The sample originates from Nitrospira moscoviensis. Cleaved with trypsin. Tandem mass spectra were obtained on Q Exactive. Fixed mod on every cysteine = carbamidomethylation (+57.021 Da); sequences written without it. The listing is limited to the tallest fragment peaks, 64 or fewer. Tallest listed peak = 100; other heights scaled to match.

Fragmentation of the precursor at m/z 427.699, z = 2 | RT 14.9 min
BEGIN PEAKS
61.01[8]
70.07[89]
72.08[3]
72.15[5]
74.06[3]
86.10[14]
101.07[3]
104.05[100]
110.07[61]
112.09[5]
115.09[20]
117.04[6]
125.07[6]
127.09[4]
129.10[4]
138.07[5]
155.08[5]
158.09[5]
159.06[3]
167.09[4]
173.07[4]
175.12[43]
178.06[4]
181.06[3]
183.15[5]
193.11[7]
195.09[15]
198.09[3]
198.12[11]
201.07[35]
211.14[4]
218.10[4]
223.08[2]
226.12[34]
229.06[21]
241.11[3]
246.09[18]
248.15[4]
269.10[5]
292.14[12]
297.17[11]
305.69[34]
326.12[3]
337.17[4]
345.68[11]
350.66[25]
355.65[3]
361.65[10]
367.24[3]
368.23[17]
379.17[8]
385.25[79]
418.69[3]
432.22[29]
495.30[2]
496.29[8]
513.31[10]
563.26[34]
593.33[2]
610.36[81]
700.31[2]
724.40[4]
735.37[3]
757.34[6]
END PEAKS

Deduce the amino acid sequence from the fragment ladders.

In neutral form, the 2+ precursor at m/z 427.699 has a mass of 853.383 Da.

y series | from C-terminus | start H2O + H+ (19.018):
y1 175.12: +156.10 = R
y(n) 432.22: +257.10 = a mass that would fit A + W, or C(+57.02) + P, or E + Q
y(n) 563.26: +131.04 = M
y(n) 700.31: +137.05 = H
y(n) 757.34: +57.03 = G
From the final y ion to the whole peptide (MH+): 97.05 = P

The b-ion series, read from the N-terminus, with a start of 1.007 (one proton):
b2 155.08: +154.07 = a mass that would fit G + P
b3 292.14: +137.06 = H

Together the steps give PGHM(257.10 Da)R, with each open stretch written as its mass.

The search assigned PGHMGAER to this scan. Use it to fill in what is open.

257.10 = GAE (calculated 257.101)
Peptide mass: 853.386 Da (calculated).

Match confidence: 95%
Fragment assignments: 70.07: imm. P | 104.05: imm. M | 110.07: imm. H | 112.09: imm. R-NH3 | 127.09: a2 | 155.08: b2 | 158.09: y1-NH3 | 167.09: internal GH-CO | 175.12: y1 | 195.09: internal GH | 292.14: b3 | 350.66: y6 2+ | 379.17: y7 2+ | 418.69: precursor-H2O 2+ | 432.22: y4 | 563.26: y5 | 700.31: y6 | 757.34: y7